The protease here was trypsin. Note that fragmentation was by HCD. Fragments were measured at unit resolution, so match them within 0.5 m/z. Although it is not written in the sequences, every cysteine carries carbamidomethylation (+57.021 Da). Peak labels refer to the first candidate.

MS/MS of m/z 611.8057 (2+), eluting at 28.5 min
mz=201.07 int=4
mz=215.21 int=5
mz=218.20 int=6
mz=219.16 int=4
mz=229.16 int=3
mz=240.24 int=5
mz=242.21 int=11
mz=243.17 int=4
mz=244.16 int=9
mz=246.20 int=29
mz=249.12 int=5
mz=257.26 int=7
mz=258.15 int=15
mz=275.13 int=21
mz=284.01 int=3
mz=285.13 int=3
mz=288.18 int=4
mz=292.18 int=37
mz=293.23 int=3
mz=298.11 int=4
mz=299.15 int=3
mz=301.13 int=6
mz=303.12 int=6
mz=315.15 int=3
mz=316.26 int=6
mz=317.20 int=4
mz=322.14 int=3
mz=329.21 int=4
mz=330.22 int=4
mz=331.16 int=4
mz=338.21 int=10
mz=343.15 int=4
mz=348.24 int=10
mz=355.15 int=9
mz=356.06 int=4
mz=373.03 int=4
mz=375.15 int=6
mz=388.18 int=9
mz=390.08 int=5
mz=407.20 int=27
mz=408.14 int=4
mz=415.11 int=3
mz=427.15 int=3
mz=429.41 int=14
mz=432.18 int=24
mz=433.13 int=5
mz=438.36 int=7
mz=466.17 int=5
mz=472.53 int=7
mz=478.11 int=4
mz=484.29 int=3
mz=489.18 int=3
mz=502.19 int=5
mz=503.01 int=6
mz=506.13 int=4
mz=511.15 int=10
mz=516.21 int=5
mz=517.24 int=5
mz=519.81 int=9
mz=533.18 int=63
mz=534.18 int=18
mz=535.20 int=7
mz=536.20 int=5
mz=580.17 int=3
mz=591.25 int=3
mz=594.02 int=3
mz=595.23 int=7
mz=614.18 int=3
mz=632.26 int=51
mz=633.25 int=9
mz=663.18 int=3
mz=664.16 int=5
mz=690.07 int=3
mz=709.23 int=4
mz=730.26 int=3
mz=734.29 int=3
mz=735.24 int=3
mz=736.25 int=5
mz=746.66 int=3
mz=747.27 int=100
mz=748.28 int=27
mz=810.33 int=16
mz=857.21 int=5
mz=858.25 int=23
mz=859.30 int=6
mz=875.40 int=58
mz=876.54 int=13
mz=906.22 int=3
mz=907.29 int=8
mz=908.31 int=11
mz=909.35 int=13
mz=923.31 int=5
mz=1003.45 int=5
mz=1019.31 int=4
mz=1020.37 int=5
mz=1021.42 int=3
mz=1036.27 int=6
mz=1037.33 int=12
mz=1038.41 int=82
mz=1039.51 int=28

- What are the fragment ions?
  246.20 = y2 | 375.15 = y3 | 432.18 = y4 | 533.18 = y5 | 632.26 = y6 | 747.27 = y7 | 875.40 = y8 | 1038.41 = y9 | 519.81 = y9²⁺ | 348.24 = b3 | 591.25 = b5 | 415.11 = y4-NH3 | 516.21 = y5-NH3 | 258.15 = y5-H2O²⁺ | 730.26 = y7-NH3 | 858.25 = y8-NH3 | 330.22 = b3-H2O | 433.13 = y4 M+1 | 534.18 = y5 M+1 | 633.25 = y6 M+1 | 748.28 = y7 M+1 | 859.30 = y8-NH3 M+1 | 876.54 = y8 M+1 | 1039.51 = y9 M+1

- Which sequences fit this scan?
  AIYQDVTGEAR
Confidence: near certain

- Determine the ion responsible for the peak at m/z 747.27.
  The m/z 747.27 peak is y7, meaning the last 7 residues (DVTGEAR), charge 1+.

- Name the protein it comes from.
  Ketol-acid reductoisomerase (NADP(+)) (ilvC, P37253), residues 151 to 161.

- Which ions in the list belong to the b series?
  b3 and b5.

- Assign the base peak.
  The peak at m/z 747.27 is y7: the last 7 residues (DVTGEAR), charge 1+.